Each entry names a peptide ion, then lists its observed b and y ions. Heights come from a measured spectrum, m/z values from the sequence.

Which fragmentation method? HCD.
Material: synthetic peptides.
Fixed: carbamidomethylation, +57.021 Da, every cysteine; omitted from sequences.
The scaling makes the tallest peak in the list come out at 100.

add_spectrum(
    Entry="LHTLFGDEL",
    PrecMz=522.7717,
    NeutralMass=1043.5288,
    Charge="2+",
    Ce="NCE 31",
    data={132.102: (100, "y1"), 251.150: (20, "b2"), 352.198: (15, "b3"), 465.282: (11, "b4"), 612.350: (16, "b5"), 669.372: (8, "b6"), 784.399: (25, "b7"), 913.441: (29, "b8")}
)

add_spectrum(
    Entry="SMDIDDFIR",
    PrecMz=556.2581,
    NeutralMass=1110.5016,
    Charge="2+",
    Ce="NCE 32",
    data={175.119: (10, "y1"), 219.080: (21, "b2"), 288.203: (2, "y2"), 334.107: (31, "b3"), 435.271: (16, "y3"), 550.298: (20, "y4"), 665.325: (42, "y5"), 778.409: (29, "y6"), 893.436: (100, "y7"), 1024.477: (2, "y8")}
)

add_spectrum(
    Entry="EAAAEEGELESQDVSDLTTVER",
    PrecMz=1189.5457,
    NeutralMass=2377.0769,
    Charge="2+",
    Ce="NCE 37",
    data={175.119: (50, "y1"), 201.087: (63, "b2"), 272.124: (57, "b3"), 304.162: (25, "y2"), 343.161: (18, "b4"), 403.230: (19, "y3"), 472.204: (16, "b5"), 504.278: (36, "y4"), 601.246: (7, "b6"), 605.325: (31, "y5"), 658.268: (8, "b7"), 718.409: (100, "y6"), 787.310: (7, "b8"), 833.436: (18, "y7"), 900.395: (4, "b9"), 920.468: (50, "y8"), 1019.537: (59, "y9"), 1134.564: (34, "y10"), 1262.622: (16, "y11"), 1349.654: (64, "y12"), 1478.697: (35, "y13"), 1591.781: (26, "y14"), 1777.845: (12, "y16")}
)

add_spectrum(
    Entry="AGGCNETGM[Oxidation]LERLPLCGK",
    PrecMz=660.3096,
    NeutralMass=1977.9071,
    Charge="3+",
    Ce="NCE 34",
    data={129.066: (37, "b2"), 147.113: (26, "y1"), 186.087: (19, "b3"), 204.134: (53, "y2"), 346.118: (12, "b4"), 364.165: (76, "y3"), 422.247: (9, "y7++"), 460.161: (6, "b5"), 477.249: (6, "y4"), 486.768: (6, "y8++"), 543.310: (15, "y9++"), 574.302: (73, "y5"), 616.828: (12, "y10++"), 645.339: (61, "y11++"), 687.386: (17, "y6"), 695.863: (100, "y12++"), 760.384: (49, "y13++"), 817.405: (56, "y14++"), 843.487: (16, "y7"), 897.421: (7, "y15++"), 925.932: (7, "y16++"), 954.442: (8, "y17++"), 972.530: (12, "y8"), 1085.614: (13, "y9"), 1289.670: (7, "y11")}
)